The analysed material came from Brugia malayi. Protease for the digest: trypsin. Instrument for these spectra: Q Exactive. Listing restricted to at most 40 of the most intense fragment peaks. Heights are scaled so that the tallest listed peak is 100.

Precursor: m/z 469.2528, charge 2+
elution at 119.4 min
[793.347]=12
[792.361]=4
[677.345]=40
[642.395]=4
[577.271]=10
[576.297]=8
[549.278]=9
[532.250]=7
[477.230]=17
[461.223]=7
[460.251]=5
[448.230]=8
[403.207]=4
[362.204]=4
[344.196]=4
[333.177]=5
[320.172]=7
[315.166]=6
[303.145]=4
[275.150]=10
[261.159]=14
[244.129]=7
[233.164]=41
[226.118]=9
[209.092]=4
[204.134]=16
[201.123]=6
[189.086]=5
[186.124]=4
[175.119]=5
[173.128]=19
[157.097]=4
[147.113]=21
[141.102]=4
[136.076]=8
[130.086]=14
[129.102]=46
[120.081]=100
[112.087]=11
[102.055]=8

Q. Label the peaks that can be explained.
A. 147.113 (y1 +K); 204.134 (y2 +G); 333.177 (y3 +E); 477.230 (y5 +GS); 576.297 (y6 +V); 677.345 (y7 +T); 261.159 (b2 +FL); 362.204 (b3 +T); 129.102 (y1-H2O); 130.086 (y1-NH3); 186.124 (y2-H2O); 315.166 (y3-H2O); 344.196 (b3-H2O); 233.164 (a2); 460.251 (precursor-H2O 2+); 157.097 (int VG); 173.128 (int TV-CO); 201.123 (int TV); 226.118 (int VGS-H2O); 244.129 (int VGS); 102.055 (Imm-E); 120.081 (Imm-F)

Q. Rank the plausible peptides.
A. FLTVGSEGK, 99%